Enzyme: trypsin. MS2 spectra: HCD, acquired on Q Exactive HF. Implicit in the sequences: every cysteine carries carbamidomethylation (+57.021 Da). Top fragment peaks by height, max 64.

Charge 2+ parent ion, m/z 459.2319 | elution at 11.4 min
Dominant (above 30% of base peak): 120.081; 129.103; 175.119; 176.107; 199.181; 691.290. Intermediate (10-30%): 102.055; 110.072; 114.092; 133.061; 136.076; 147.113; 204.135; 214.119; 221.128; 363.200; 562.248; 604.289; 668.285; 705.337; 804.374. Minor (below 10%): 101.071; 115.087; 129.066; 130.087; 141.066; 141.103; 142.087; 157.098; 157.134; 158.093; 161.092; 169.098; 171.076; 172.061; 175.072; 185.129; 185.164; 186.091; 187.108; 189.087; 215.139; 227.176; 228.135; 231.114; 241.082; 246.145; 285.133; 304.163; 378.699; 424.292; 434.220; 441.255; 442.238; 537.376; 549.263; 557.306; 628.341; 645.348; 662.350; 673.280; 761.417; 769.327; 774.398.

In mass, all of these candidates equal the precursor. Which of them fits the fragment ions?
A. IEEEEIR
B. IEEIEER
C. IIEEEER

The peptide is IIEEEER (C). The matched b and y ions number 2 for A, 3 for B and 6 for C.

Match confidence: secure, 98%
Identified fragments: 175.12: y1 | 304.16: y2 | 562.25: y4 | 691.29: y5 | 804.37: y6 | 227.18: b2 | 158.09: y1-NH3 | 673.28: y5-H2O | 199.18: a2 | 102.06: immonium E